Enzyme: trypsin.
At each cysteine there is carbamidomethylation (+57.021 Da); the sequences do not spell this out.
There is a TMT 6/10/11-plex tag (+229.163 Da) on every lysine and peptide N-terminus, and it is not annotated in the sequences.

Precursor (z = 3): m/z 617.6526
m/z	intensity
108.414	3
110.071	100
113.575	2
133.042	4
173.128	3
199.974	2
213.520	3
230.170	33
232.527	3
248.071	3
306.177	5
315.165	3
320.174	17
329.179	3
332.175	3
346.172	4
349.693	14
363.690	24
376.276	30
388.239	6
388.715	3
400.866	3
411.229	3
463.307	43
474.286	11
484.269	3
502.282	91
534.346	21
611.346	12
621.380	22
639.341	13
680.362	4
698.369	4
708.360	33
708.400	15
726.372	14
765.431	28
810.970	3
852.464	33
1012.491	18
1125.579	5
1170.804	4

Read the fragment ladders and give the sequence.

A neutral mass of 1849.936 Da follows from the precursor at m/z 617.6526 with charge 3+.

y ladder as read from the C-terminus, with water plus a proton (19.018) as the base:
y1 376.276: +357.258 = K(+229.16)
y2 463.307: +87.031 = S
y3 534.346: +71.039 = A
y4 621.380: +87.034 = S
y6 765.431: +144.051 = a gap that fits G + S (order open)
y7 852.464: +87.033 = S
y8 1012.491: +160.027 = C(+57.02)
y9 1125.579: +113.088 = L/I
The gap from the last y ion to the whole peptide (MH+) is 725.36, which corresponds to residues left unassigned

We read the b series from the N-terminus, starting from a proton (1.007):
b2 388.239: +387.232 = a gap that fits A + S, or G + T, after taking off the terminal +229.16 (order open)
b3 502.282: +114.043 = N
b4 639.341: +137.059 = H
b5 726.372: +87.031 = S

Together the steps give [gap 387.232]NHSLCS[gap 144.051]SASK, with each open stretch written as its mass. Any L could be I.

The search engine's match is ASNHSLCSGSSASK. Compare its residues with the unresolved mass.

- [+229.1629]-AS: calculated 387.232, observed 387.232
- GS: calculated 144.053, observed 144.051
The whole peptide comes to 1849.936 Da, against 1849.936 measured.

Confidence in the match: secure
Interpreted peaks: 110.071: Imm-H, 133.042: Imm-C(cam), 230.170: cleaved tag, 248.071: internal-CS, 320.174: b4^2, 363.690: b5^2, 376.276: y1, 388.239: b2, 411.229: b6-18^2, 463.307: y2, 474.286: a3, 484.269: b3-18, 502.282: b3, 534.346: y3, 611.346: a4, 621.380: y4, 639.341: b4, 708.360: b5-18, 726.372: b5, 765.431: y6, 852.464: y7, 1012.491: y8, 1125.579: y9